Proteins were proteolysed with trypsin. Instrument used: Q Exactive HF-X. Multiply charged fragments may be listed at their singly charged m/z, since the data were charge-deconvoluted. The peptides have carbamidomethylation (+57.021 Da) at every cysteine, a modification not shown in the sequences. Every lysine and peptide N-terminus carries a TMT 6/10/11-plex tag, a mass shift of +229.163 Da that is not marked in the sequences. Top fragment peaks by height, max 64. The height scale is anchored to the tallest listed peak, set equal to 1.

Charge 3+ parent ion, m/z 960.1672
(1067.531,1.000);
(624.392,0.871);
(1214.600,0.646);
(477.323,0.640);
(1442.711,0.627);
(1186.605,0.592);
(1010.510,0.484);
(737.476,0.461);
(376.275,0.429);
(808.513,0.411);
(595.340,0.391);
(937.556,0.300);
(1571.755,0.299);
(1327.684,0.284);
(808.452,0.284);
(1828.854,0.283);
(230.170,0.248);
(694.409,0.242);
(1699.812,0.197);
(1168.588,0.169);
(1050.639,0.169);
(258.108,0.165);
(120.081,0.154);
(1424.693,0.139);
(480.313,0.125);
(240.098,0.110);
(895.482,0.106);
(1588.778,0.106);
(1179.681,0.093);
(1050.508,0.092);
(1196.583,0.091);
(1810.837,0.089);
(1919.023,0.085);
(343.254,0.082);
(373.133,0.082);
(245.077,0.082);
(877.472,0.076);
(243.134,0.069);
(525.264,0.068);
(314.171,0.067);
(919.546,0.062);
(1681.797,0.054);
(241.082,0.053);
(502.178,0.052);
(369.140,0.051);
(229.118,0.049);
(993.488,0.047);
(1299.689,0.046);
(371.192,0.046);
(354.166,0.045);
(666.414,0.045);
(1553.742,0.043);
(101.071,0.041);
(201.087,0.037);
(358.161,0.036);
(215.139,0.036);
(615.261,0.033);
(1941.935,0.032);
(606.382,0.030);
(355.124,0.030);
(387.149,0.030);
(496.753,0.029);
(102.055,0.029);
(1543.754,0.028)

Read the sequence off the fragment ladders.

The uncharged mass of the precursor at m/z 960.1672 (3+) is 2877.480 Da.

y ions read from the C-terminal end; the starting point is water plus a proton (19.018):
y1 376.275: +357.257 = K(+229.16)
y2 477.323: +101.048 = T
y3 624.392: +147.069 = F
y4 737.476: +113.084 = L/I
y5 808.513: +71.037 = A
y6 937.556: +129.043 = E
y7 1050.639: +113.083 = L/I
y8 1179.681: +129.042 = E
Remainder from the last y ion to MH+: 1698.81 = a stretch of undetermined residues

b ions in order from the N-terminus, measured from a proton (1.007):
b1 343.254: +342.247 = L/I with the terminal +229.16
b2 480.313: +137.059 = H
b3 595.340: +115.027 = D
b4 694.409: +99.069 = V
b5 808.452: +114.043 = N
b6 895.482: +87.030 = S
b7 1010.510: +115.028 = D
b8 1067.531: +57.021 = G
b9 1214.600: +147.069 = F
b10 1327.684: +113.084 = L/I
b11 1442.711: +115.027 = D
b12 1571.755: +129.044 = E
b13 1699.812: +128.057 = Q
b14 1828.854: +129.042 = E
b15 1941.935: +113.081 = L/I

The peptide assignment is LHDVNSDGFLDEQELEALFTK, for which the calculated mass is 2877.480 Da. The mass differences alone cannot distinguish L from I.

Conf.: near certain, 99%
What each peak is:
b8	1067.531
y3	624.392
b9	1214.600
y2	477.323
b11	1442.711
a9	1186.605
b7	1010.510
y4	737.476
y1	376.275
y5	808.513
b3	595.340
y6	937.556
b12	1571.755
b10	1327.684
b5	808.452
b14	1828.854
cleaved tag	230.170
b4	694.409
b13	1699.812
y7	1050.639
internal-EQ	258.108
imm F	120.081
b11-H2O	1424.693
b2	480.313
internal-EQ-H2O	240.098
b6	895.482
y8	1179.681
b8-NH3	1050.508
b9-H2O	1196.583
b14-H2O	1810.837
b1	343.254
internal-DEQ	373.133
internal-DE	245.077
b6-H2O	877.472
internal-EL	243.134
b8-H2O++	525.264
internal-LEA	314.171
y6-H2O	919.546
b13-H2O	1681.797
internal-DEQE	502.178
internal-EQE-H2O	369.140
internal-LD	229.118
b7-NH3	993.488
a10	1299.689
internal-QEL	371.192
a4	666.414
b12-H2O	1553.742
imm Q	101.071
internal-EA	201.087
internal-LDE	358.161
internal-EL-CO	215.139
b15	1941.935
y3-H2O	606.382
internal-DEQ-H2O	355.124
internal-EQE	387.149
b7-H2O++	496.753
imm E	102.055
a12	1543.754